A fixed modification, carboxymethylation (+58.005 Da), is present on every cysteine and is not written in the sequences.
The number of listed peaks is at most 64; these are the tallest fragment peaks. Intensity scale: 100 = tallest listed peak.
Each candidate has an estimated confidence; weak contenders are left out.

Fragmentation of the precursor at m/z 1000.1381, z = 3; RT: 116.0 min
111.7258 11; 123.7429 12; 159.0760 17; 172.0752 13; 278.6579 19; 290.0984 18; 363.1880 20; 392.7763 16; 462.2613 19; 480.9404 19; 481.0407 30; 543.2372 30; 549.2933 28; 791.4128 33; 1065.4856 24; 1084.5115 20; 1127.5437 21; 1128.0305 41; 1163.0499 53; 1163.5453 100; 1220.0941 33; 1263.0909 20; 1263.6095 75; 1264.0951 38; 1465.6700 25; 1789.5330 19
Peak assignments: 159.0760 b_2; 290.0984 int(SSD); 363.1880 y_3; 462.2613 y_4; 543.2372 b_6-H2O; 549.2933 y_5; 791.4128 y_7; 1127.5437 y_20 2+; 1163.0499 y_21 2+; 1163.5453 y_21 2+ M+1; 1263.0909 y_23 2+; 1465.6700 y_13
Candidate: ASSDLSIASSEEDKLSQNACILESVSEK, fairly high
Modifications: only the fixed ones; Precursor error: -1.6 ppm; Explained intensity: 51%; Bonds covered: 9 of 27; Protein's organism: Homo sapiens; Neutral mass: 2997.392 Da; Order not fixed by the main ion series: A1-S2, S3-L5, S6-I7, S9-L15, S16-I21, L22-E23, S26-K28

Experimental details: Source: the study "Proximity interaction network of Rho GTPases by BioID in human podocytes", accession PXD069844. The sample was obtained from Homo sapiens. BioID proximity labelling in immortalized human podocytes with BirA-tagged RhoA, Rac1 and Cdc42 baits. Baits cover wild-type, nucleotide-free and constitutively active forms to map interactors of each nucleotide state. Digestion of the proteins employed trypsin. Data were collected on Orbitrap Fusion.